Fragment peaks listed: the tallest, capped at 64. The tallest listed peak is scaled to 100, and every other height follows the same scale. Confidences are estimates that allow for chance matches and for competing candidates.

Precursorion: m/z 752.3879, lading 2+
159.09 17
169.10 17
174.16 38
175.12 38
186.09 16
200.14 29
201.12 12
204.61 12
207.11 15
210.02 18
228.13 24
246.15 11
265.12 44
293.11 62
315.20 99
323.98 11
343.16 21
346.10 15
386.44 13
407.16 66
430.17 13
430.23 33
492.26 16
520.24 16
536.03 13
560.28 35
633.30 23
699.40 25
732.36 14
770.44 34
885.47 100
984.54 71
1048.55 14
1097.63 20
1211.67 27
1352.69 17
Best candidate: YENLVDAGVIDPAK (very strong)
Modifications: none | Elemental formula: C67H106N16O23 | Calculated monoisotopic mass: 1502.7617 Da | Precursor error: -0.3 ppm | Matched intensity: 65% | Bond coverage: 8 of 13 | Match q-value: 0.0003
Ion assignments:
315.20: y3+
430.23: y4+
699.40: y7+
770.44: y8+
885.47: y9+
984.54: y10+
1211.67: y12+
293.11: b2+
407.16: b3+
520.24: b4+
200.14: y2-H2O+
201.12: y2-NH3+
265.12: a2+
169.10: internal PA
228.13: internal NL
343.16: internal VDAG

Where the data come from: Sample organism: Nicotiana benthamiana. The sample: material: leaf; treatment: biotin labelling; time: 30 min; extract: streptavidin enrichment of biotinylated proteins. The digestion used trypsin. Acquisition details: instrument Q Exactive, fragmentation HCD.